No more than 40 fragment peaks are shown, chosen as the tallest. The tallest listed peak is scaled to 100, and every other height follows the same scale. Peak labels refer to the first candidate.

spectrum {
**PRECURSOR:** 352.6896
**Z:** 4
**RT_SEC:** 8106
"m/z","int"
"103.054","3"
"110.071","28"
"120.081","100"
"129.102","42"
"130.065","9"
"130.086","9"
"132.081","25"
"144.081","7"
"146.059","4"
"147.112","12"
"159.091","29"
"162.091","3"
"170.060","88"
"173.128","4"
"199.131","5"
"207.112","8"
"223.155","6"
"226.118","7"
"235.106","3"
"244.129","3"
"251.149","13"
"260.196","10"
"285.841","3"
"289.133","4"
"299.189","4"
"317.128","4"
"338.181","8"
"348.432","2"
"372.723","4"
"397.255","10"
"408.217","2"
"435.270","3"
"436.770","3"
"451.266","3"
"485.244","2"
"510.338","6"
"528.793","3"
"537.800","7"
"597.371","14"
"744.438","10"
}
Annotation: {"Imm-H": 110.07, "Imm-F": 120.08, "y1-H2O": 129.10, "y1-NH3": 130.09, "y1": 147.11, "Imm-W": 159.09, "y3++": 199.13, "FS-CO internal": 207.11, "LH-CO internal": 223.16, "FS internal": 235.11, "DK internal": 244.13, "LH internal": 251.15, "y2": 260.20, "y5++": 299.19, "SLH internal": 338.18, "precursor-NH3++++": 348.43, "y6++": 372.72, "y3": 397.26, "y7++": 436.77, "SLHL internal": 451.27, "y4": 510.34, "y9-H2O++": 528.79, "y9++": 537.80, "y5": 597.37, "y6": 744.44}
Candidate sequences:
* WFSDKFSLHLK [very strong]
Modified residues: none
Formula: C69H98N16O16
Calculated mass: 1406.7347 Da
Error: -3.8 ppm
Explained intensity: 67%
Cleavages seen: 8 of 10
Species: Mus musculus
Precursor neutral mass: 1406.729 Da

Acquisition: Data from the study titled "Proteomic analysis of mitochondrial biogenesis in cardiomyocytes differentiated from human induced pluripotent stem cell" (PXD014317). The study's record names Homo sapiens and Mus musculus. Sample conditions: material: heart; time: adult (90 days); extract: mitochondria-enriched protein extract. The peptides result from digestion with trypsin. MS/MS acquired on Q Exactive.